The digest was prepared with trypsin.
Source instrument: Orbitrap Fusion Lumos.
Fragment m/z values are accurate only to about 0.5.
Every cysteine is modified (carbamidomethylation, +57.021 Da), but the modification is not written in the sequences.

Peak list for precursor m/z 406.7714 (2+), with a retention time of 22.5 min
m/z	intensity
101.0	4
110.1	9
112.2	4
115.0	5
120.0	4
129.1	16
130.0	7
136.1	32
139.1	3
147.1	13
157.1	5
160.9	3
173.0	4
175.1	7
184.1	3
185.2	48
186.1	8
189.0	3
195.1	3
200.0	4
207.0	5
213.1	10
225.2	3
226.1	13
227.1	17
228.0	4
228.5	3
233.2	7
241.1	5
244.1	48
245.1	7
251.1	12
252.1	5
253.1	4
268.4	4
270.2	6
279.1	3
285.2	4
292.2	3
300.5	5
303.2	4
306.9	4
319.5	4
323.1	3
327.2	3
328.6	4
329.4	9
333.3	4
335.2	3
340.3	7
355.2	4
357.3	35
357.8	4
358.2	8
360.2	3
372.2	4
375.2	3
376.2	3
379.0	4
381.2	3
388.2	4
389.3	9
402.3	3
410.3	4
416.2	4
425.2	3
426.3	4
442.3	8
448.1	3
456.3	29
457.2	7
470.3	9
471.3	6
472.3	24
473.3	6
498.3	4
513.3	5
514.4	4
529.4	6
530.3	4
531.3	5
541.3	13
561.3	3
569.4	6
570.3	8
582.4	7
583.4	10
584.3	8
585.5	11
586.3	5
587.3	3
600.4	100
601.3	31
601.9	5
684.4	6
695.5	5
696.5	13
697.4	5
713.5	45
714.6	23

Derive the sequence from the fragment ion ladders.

Precursor neutral mass is 811.528 Da (m/z 406.7714, charge state 2+).

y series | from C-terminus | start H2O + H+ (19.018):
y1 147.1: +128.1 = K/Q
y2 244.1: +97.0 = P
y3 357.3: +113.2 = L/I
y5 600.4: +243.1 = tentatively D + K/Q, or E + N, or G + W, or R + S, order unknown
y6 713.5: +113.1 = L/I
Final y -> MH+: 99.0 = V

With a proton (1.007) as the starting point, the b ladder from the N-terminus reads:
b2 213.1: +212.1 = tentatively D + P, or L/I + V, order unknown
b4 456.3: +243.2 = tentatively D + K/Q, or E + N, or G + W, or R + S, order unknown
b5 569.4: +113.1 = L/I
The whole peptide (MH+ - H2O) lies 225.1 above the last b ion, matching tentatively K/Q + P, order unknown

So far the sequence reads VL(243.2 Da)LP(K/Q), with masses in place of the unread parts. Any L could be I.

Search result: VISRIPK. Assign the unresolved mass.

243.2 = SR (calculated 243.133)
The peptide's calculated mass is 811.528 Da.

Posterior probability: 99%
What each peak is: 129.1 [y1-18], 147.1 [y1], 185.2 [a2], 213.1 [b2], 226.1 [y2-18], 227.1 [y2-17], 244.1 [y2], 340.3 [y3-17], 357.3 [y3], 456.3 [b4], 457.2 [b4 iso1], 569.4 [b5], 582.4 [y5-18], 583.4 [y5-17], 600.4 [y5], 601.3 [y5 iso1], 695.5 [y6-18], 696.5 [y6-17], 697.4 [y6-17 iso1], 713.5 [y6], 714.6 [y6 iso1]